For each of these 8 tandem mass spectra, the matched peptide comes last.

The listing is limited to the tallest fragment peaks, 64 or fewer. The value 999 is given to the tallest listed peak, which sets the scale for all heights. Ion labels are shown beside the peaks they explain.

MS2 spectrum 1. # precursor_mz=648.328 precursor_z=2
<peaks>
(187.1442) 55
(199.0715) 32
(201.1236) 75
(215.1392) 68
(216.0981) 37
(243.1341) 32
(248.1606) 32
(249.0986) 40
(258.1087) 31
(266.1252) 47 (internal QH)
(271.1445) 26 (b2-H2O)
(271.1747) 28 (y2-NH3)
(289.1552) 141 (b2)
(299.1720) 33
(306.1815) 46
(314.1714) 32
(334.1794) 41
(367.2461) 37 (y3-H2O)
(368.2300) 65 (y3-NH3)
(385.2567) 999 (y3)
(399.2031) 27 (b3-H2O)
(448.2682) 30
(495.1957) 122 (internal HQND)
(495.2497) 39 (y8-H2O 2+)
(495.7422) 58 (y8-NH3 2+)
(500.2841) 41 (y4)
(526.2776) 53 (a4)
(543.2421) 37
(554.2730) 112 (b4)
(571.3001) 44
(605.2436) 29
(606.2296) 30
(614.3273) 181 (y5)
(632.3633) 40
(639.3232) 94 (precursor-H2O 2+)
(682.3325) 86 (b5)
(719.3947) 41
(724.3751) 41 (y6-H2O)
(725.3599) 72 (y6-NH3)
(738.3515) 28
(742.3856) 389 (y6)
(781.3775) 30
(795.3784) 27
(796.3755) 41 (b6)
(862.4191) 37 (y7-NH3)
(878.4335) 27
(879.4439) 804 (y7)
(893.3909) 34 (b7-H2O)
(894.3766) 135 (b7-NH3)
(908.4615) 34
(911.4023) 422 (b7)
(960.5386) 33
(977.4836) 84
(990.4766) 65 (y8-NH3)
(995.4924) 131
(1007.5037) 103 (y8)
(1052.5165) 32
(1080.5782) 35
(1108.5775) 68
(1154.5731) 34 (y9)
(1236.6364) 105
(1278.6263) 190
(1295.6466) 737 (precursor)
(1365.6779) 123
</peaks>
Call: (fo)-LFQHQNDPLR
Confidence in the match: 0.85
Calculated monoisotopic mass: 1294.6418 Da; Residues the ladder does not order: P8-R10

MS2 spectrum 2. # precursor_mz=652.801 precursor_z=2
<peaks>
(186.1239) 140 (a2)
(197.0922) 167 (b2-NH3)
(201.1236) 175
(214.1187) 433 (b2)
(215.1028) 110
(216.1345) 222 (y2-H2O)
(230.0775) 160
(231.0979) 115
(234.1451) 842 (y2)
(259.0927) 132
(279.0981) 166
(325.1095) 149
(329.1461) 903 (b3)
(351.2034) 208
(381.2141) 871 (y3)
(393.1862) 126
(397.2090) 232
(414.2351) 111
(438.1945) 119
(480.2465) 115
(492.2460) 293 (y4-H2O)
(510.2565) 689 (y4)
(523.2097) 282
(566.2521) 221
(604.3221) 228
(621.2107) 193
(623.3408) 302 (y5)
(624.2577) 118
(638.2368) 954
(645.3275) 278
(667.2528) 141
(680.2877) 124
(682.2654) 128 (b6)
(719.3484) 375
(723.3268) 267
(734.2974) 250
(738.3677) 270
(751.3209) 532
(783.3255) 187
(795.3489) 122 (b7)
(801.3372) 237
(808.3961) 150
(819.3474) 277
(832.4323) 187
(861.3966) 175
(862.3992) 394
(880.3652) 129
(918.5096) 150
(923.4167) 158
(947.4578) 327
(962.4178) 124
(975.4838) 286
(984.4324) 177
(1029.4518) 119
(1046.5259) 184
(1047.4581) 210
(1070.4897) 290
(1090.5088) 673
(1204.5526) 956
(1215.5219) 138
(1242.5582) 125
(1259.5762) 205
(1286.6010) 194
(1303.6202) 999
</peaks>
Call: VNDITDLEFSK, carrying an aluminium ion in place of three protons (+23.958 Da) at an undetermined site
Confidence in the match: 0.90

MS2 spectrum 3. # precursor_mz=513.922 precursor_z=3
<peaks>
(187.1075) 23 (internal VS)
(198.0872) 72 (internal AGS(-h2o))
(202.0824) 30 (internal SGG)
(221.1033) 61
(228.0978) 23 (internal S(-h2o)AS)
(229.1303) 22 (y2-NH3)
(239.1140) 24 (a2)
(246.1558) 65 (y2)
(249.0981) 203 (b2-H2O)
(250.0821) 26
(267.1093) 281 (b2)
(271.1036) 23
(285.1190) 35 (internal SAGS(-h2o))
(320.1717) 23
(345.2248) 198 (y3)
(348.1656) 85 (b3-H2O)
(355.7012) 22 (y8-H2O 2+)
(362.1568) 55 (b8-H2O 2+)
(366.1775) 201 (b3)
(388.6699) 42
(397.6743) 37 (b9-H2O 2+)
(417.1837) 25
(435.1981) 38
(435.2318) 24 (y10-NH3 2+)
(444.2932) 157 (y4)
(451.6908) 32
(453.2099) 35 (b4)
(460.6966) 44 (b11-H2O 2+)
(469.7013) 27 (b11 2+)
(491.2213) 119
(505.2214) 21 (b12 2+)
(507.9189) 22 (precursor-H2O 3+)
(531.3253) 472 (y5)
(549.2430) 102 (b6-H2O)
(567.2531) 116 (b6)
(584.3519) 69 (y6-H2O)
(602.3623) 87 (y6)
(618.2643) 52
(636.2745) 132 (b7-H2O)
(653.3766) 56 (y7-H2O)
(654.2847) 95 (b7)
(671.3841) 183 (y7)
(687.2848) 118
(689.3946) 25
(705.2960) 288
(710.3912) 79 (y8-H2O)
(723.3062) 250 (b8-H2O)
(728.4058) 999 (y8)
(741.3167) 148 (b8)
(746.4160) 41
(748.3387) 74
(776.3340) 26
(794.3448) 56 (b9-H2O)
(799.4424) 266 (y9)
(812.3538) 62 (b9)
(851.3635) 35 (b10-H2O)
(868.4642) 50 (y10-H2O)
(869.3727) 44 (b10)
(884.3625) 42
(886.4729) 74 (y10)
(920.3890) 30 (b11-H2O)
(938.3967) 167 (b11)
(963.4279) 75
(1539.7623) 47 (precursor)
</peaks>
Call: EHVSGGSSAGS(-h2o)ASVVAR
Confidence in the match: 0.90
Calculated monoisotopic mass: 1538.7437 Da; Residues the ladder does not order: E1-H2, A16-R17

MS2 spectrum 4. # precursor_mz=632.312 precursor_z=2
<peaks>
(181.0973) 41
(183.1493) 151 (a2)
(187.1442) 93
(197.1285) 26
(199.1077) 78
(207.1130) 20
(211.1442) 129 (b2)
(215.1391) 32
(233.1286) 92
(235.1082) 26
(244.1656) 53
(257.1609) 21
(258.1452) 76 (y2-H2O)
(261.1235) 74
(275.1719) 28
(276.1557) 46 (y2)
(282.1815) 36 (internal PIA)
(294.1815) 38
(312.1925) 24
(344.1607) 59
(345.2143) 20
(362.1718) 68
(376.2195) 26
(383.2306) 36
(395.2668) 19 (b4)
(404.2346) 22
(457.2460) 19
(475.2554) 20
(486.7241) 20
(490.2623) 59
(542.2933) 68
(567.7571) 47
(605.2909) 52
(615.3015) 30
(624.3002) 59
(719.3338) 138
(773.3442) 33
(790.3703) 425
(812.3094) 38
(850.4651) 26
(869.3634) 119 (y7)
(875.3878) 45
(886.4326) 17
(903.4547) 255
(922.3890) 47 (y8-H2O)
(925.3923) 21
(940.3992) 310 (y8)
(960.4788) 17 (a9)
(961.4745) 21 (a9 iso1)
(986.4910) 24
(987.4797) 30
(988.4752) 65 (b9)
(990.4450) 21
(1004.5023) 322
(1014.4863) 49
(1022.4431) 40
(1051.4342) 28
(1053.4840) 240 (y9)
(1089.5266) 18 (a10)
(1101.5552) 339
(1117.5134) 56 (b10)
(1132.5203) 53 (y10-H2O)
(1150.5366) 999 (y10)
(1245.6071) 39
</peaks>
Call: IPIAGQEQEEK and a sodium ion in place of a proton (+21.982 Da), position not fixed by the fragments
Confidence in the match: 0.90

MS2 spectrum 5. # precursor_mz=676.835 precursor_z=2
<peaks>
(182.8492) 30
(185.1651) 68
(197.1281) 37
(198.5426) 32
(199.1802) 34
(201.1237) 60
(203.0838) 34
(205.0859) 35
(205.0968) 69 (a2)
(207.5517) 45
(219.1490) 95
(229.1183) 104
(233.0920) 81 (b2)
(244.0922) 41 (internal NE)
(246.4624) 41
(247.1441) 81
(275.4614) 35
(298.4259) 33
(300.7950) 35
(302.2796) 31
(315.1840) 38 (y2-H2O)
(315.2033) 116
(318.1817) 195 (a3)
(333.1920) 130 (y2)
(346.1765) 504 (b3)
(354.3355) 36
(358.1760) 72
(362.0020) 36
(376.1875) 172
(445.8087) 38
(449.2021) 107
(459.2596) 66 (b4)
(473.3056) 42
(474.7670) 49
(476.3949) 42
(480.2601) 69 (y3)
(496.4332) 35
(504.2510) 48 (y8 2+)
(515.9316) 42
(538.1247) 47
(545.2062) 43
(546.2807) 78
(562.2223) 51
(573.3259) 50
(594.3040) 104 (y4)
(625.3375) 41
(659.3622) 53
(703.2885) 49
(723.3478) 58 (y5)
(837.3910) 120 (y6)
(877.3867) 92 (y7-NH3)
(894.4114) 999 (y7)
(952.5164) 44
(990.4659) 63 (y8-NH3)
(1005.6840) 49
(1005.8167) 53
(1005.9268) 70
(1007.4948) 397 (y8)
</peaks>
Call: (fo)-GFLLGNENFWK
Confidence in the match: 0.85
Calculated monoisotopic mass: 1351.6561 Da; Residues the ladder does not order: G1-F2, W10-K11

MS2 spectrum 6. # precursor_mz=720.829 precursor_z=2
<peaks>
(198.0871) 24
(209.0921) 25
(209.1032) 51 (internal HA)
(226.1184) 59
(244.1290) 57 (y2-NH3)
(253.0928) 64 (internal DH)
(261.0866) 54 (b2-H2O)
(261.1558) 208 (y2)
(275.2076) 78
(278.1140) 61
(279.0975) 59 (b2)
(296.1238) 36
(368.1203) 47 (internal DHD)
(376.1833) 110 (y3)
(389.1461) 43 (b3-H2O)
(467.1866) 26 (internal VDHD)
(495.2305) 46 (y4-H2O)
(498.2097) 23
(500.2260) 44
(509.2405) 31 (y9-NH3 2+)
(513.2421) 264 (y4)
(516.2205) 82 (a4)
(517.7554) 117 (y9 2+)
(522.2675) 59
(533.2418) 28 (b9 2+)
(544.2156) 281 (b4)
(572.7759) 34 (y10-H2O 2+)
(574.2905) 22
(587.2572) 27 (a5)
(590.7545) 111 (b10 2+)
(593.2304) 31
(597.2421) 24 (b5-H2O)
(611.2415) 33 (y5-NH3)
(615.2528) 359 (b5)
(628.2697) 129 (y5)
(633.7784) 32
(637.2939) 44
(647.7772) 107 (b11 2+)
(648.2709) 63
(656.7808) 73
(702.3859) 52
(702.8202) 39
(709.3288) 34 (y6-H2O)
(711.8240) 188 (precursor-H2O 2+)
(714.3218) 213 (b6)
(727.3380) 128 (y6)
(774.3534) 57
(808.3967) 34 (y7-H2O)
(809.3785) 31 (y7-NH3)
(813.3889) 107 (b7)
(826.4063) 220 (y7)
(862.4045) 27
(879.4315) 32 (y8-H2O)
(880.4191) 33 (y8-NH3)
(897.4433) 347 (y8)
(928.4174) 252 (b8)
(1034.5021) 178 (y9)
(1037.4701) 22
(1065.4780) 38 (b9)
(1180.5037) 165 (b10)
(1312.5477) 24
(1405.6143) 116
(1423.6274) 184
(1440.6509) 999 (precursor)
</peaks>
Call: (fo)-YSQHAVVDHDNK
Confidence in the match: 0.90
Calculated monoisotopic mass: 1439.6430 Da; Residues the ladder does not order: Y1-S2

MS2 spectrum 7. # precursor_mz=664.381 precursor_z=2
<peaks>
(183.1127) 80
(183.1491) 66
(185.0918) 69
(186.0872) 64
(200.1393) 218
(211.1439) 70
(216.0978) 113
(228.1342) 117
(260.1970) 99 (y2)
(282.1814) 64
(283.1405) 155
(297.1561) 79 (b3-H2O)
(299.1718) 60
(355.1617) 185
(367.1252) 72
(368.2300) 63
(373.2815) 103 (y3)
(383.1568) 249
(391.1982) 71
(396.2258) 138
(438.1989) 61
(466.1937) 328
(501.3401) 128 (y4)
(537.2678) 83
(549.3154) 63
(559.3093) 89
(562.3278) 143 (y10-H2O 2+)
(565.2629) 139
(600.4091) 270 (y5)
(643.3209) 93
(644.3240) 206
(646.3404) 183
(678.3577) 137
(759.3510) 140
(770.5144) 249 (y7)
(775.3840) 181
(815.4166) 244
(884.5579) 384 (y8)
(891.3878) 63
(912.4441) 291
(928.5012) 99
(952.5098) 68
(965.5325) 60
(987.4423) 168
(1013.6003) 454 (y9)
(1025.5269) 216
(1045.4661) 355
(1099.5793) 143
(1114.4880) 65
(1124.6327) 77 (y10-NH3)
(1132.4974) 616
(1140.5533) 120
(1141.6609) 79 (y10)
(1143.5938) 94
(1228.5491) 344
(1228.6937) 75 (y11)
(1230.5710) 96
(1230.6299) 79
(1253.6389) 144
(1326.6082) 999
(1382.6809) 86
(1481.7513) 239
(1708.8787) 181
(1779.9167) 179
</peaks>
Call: VSQENGIVQLLK
Confidence in the match: 0.99
Calculated monoisotopic mass: 1326.7507 Da; Termini: one end was not made by the enzyme; Residues the ladder does not order: G6-I7, L11-K12

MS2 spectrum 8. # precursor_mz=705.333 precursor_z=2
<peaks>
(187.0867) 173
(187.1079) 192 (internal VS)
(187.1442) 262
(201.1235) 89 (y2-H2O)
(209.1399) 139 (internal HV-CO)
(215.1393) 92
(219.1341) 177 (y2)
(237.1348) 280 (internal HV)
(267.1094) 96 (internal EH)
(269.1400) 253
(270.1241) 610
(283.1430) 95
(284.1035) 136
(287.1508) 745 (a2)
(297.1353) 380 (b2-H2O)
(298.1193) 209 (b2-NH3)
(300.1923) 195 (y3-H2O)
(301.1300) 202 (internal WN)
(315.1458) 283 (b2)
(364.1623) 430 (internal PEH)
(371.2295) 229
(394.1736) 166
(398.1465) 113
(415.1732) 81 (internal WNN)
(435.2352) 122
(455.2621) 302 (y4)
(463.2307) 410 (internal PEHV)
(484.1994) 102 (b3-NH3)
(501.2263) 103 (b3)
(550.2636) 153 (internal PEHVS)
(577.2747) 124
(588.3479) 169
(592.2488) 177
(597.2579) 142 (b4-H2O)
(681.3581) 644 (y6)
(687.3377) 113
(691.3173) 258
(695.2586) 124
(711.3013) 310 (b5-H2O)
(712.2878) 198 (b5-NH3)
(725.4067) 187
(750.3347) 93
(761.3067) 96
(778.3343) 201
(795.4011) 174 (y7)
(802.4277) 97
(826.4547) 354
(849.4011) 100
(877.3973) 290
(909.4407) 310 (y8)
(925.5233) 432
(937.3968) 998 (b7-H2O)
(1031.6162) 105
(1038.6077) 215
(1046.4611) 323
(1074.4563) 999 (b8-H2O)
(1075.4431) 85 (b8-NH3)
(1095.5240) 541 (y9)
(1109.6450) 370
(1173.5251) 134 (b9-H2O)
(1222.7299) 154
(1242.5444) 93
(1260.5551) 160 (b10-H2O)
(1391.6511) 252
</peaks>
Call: QWWNNPEHVSL
Confidence in the match: 0.99
Calculated monoisotopic mass: 1408.6524 Da; Termini: one end was not made by the enzyme; Residues the ladder does not order: Q1-W2, P6-E7, H8-V9, S10-L11

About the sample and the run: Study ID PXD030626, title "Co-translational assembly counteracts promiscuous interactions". Biological source: Saccharomyces cerevisiae. The digesting enzyme was trypsin. Instrument = Orbitrap Fusion Lumos. The peak lists were processed by MaxQuant, which moves fragments of known charge to their 1+ m/z.